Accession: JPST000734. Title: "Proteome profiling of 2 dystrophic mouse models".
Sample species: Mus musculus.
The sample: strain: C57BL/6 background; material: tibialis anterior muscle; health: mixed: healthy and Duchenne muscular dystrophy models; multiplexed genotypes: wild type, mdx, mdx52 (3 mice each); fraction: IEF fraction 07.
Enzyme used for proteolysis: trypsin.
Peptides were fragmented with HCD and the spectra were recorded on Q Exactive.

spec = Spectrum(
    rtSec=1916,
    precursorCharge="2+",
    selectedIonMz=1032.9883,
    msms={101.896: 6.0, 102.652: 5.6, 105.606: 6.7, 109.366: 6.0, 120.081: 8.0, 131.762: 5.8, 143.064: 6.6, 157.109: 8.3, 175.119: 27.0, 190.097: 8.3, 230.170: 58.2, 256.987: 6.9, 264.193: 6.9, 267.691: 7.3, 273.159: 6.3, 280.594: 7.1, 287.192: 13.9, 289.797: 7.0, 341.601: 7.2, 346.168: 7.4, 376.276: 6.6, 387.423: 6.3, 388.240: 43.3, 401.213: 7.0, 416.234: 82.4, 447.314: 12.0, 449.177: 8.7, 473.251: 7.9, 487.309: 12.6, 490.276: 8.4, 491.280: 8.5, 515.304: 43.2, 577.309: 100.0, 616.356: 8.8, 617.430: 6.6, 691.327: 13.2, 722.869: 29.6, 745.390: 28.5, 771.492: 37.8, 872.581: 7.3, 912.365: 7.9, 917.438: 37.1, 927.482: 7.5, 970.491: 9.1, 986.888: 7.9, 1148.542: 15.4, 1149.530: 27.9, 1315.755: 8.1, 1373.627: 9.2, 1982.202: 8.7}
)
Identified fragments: 175.119 is y1 +R, 490.276 is y4 +PAF, 577.309 is y5 +S, 1148.542 is y10, 287.192 is b1 +[+229.1629]-G, 416.234 is b2 +E, 515.304 is b3 +V, 616.356 is b4 +T, 745.390 is b5 +E, 917.438 is b7 +GD, 1373.627 is b11, 157.109 is y1-18, 473.251 is y4-17, 388.240 is a2, 487.309 is a3, 120.081 is immonium F, 230.170 is tag ion
Sequence: [+229.1629]-GEVTEGDAQEQDSPAFR
Chance of being right: 0.99
Calculated monoisotopic mass: 2063.9599 Da
Intensity explained: 61%
Bonds covered: 10 of 16
Precursor neutral mass: 2063.962 Da
Order taken from the database: G6-D7, A8-Q11, P14-F16